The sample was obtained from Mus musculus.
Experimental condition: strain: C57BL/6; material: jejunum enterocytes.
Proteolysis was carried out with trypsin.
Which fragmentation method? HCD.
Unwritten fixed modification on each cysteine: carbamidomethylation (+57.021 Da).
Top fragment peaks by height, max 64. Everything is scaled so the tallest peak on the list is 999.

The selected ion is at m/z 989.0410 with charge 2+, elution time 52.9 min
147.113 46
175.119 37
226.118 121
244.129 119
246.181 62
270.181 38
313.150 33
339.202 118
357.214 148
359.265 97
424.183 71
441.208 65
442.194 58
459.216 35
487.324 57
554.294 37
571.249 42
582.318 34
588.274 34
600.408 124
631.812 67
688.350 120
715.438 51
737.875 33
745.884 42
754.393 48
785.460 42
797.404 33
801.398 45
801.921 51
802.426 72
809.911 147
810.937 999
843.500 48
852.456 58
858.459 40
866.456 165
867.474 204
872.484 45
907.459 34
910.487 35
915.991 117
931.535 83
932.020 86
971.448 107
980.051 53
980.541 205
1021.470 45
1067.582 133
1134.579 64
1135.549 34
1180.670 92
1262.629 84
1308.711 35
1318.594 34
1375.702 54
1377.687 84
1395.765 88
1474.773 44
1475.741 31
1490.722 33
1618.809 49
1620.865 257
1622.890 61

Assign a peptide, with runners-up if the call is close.
DKLPQSQLSHQDLQLVK
Est. probability: 0.99

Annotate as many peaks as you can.
- y1, 147.113
- y2, 246.181
- y3, 359.265
- y4, 487.324
- y5, 600.408
- y6, 715.438
- y7, 843.500
- y8, 980.541
- y9, 1067.582
- y10, 1180.670
- y11, 1308.711
- y12, 1395.765
- y14, 1620.865
- y14^2, 810.937
- y15^2, 867.474
- y16^2, 931.535
- b2, 244.129
- b3, 357.214
- b5, 582.318
- b7, 797.404
- b8, 910.487
- b10, 1134.579
- b11, 1262.629
- b12, 1377.687
- b13^2, 745.884
- b14, 1618.809
- b14^2, 809.911
- b15^2, 866.456
- b16^2, 915.991
- y14-H2O^2, 801.921
- y14-NH3^2, 802.426
- b2-H2O, 226.118
- b3-H2O, 339.202
- b14-NH3^2, 801.398
- prec-H2O^2, 980.051
- int PQS, 313.150
- int PQSQ, 441.208
- int PQSQL, 554.294

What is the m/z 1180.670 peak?
m/z 1180.670 is identified as y10, representing the last 10 residues (LSHQDLQLVK), charge 1+.

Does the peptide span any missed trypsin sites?
Cleavage was missed after K2, for a total of 1.